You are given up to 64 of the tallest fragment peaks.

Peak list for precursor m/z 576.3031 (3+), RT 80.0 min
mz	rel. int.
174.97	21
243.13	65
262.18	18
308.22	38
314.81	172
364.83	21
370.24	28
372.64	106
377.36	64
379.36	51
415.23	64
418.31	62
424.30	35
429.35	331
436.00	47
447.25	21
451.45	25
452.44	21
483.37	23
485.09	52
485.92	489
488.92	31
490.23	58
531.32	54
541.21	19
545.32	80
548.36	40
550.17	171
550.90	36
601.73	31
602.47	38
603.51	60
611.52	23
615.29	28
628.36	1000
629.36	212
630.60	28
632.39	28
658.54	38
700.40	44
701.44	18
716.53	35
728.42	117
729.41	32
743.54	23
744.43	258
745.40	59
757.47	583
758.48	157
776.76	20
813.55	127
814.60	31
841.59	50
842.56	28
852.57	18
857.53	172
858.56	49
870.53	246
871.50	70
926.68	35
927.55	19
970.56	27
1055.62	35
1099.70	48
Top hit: [iTRAQ8plex]-FM[Dioxidation]ELLEPLNER 90%
PTMs: an iTRAQ 8-plex tag on the N-terminus and dioxidation on M2 | Calculated mass: 1725.8914 Da | Mass error: -2.3 ppm | Share of listed intensity explained: 72% | Cleavages seen: 7 of 10 | Protein match: Spectrin beta chain (Sptbn1, A6JQC5) | Position in protein: 1467-1477 | Neutral mass: 1725.887 Da | Order taken from the database: F1-M2, N9-R11
Annotated peaks: {"y(3)+": 418.31, "y(4)+": 531.32, "y(5)+": 628.36, "y(5)++": 314.81, "y(6)+": 757.47, "y(6)++": 379.36, "y(7)+": 870.53, "y(7)++": 436.00, "b(2)+": 615.29, "b(3)+": 744.43, "b(4)+": 857.53, "b(4)++": 429.35, "b(5)+": 970.56, "b(5)++": 485.92, "b(6)+": 1099.70, "b(6)++": 550.17, "a(1)+": 424.30, "y(5)+ M+1": 629.36, "b(3)+ M+1": 745.40, "y(6)+ M+1": 758.48, "b(4)+ M+1": 858.56, "y(7)+ M+1": 871.50}

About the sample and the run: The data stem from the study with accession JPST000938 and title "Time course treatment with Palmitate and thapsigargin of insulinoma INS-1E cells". Sampled organism(s): Rattus rattus. Sample conditions: material: INS-1E insulinoma cells; strain: INS-1E. Proteins were digested with trypsin. Acquired on LTQ Orbitrap Velos with CID. Low-resolution MS/MS; allow 0.5 m/z on fragment masses.